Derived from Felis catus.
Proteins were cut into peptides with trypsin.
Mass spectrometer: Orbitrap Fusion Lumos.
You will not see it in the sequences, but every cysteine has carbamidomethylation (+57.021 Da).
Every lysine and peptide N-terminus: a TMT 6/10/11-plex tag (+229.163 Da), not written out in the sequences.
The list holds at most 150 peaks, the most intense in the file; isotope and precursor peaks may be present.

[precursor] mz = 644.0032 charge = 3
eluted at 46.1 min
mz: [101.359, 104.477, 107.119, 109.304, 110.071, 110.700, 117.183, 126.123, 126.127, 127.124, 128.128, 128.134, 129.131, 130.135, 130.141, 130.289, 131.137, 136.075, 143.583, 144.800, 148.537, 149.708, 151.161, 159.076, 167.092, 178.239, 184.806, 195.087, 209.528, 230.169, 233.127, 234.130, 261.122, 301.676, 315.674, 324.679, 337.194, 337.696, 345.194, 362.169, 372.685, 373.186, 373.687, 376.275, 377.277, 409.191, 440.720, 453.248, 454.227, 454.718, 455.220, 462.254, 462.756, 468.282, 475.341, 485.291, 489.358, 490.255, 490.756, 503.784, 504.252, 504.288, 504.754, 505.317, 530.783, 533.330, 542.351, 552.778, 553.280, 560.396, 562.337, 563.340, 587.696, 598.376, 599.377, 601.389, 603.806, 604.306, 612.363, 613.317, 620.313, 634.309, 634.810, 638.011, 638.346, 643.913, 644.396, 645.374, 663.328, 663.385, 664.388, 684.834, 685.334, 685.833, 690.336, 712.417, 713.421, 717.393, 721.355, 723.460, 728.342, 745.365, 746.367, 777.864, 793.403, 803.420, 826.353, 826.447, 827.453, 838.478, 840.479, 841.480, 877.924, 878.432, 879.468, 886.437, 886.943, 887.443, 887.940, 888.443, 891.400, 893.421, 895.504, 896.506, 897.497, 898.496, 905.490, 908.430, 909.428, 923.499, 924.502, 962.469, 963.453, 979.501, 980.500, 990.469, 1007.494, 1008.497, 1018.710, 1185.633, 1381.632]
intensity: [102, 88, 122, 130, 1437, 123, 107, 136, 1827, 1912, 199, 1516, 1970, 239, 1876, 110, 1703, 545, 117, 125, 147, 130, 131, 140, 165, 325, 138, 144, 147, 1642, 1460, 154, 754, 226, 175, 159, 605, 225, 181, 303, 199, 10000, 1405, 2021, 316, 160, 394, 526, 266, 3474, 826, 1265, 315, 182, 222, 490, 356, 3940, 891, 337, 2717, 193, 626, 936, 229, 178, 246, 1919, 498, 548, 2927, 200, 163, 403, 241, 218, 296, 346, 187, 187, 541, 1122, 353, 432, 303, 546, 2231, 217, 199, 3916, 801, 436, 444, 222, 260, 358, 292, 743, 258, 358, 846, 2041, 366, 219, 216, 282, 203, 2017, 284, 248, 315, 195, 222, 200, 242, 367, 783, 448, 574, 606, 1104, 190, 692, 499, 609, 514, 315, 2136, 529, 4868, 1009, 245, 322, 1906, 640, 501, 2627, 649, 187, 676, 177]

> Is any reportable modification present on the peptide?
No, there is none to report.

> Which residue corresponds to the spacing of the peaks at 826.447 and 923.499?
The spacing comes out at 97.052. That corresponds to proline (P), residue mass 97.053.

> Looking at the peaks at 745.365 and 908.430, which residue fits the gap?
The spacing comes out at 163.065. That corresponds to tyrosine (Y), residue mass 163.063.

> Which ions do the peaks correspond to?
376.275 → y1 +K
505.317 → y2 +E
562.337 → y3 +G
663.385 → y4 +T
826.447 → y5 +Y
923.499 → y6 +P
462.254 → y6++
1185.633 → y8 +YV
793.403 → y11++ +RED
345.194 → b1 +D
315.674 → b3++ +RE
745.365 → b4 +D
373.186 → b4++
908.430 → b5 +Y
454.718 → b5++
1007.494 → b6 +V
504.252 → b6++
552.778 → b7++ +P
634.309 → b8++ +Y
684.834 → b9++ +T
777.864 → b11++ +GE
645.374 → y4-H2O
905.490 → y6-H2O
453.248 → y6-H2O++
613.317 → b3-NH3
728.342 → b4-NH3
891.400 → b5-NH3
990.469 → b6-NH3
979.501 → a6
159.076 → internal TG
233.127 → internal PY-CO
261.122 → internal PY
362.169 → internal PYT
136.075 → immonium Y
230.169 → whole tag
126.123 → reporter
126.127 → reporter
127.124 → reporter
128.128 → reporter
128.134 → reporter
129.131 → reporter
130.135 → reporter
130.141 → reporter
131.137 → reporter
234.130 → internal PY-CO 13C
373.687 → b4++ 13C
377.277 → y1 13C
455.220 → b5++ 13C
462.756 → y6++ 13C
504.754 → b6++ 13C
553.280 → b7++ 13C
563.340 → y3 13C
634.810 → b8++ 13C
664.388 → y4 13C
685.334 → b9++ 13C
685.833 → b9++ 13C2
746.367 → b4 13C
827.453 → y5 13C
909.428 → b5 13C
924.502 → y6 13C
980.500 → a6 13C
1008.497 → b6 13C

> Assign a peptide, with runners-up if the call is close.
DREDYVPYTGEK [secure, 99%]

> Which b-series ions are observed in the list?
b1, b3, b4, b5, b6, b7, b8, b9 and b11.

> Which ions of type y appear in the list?
y1, y2, y3, y4, y5, y6, y8 and y11.

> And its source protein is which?
Tropomodulin 3 (TMOD3, A0ABI7ZNA3), residues 82 to 93.

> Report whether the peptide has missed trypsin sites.
The peptide has 1, after R2.